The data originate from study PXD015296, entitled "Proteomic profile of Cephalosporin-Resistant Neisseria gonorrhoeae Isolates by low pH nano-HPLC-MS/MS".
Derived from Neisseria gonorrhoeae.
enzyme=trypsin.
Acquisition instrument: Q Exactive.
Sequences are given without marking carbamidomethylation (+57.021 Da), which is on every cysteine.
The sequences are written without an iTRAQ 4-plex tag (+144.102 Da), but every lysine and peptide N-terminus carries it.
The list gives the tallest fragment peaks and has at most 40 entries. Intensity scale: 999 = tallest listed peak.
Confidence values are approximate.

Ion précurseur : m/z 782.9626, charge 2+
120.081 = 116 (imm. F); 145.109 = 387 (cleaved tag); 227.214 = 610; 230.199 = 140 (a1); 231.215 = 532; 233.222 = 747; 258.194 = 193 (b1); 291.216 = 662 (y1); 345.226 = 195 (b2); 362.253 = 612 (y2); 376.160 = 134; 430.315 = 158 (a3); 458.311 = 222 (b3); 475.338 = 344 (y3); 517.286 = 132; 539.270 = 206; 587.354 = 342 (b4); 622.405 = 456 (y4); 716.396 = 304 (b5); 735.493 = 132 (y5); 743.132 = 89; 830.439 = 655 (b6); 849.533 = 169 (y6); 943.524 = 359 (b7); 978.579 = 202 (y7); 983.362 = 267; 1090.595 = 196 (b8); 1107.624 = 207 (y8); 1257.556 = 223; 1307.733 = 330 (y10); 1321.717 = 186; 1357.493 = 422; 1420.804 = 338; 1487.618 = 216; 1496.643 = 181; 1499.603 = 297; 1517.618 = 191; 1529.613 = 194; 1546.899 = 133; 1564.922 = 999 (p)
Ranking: {"LSLEENIFLAK": "99%"}
Modified residues: only the fixed ones
Chemical formula: C67[13C]6H121N15[15N]2O20
Bonds covered: 10 of 10
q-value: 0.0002
Precursor neutral mass: 1563.911 Da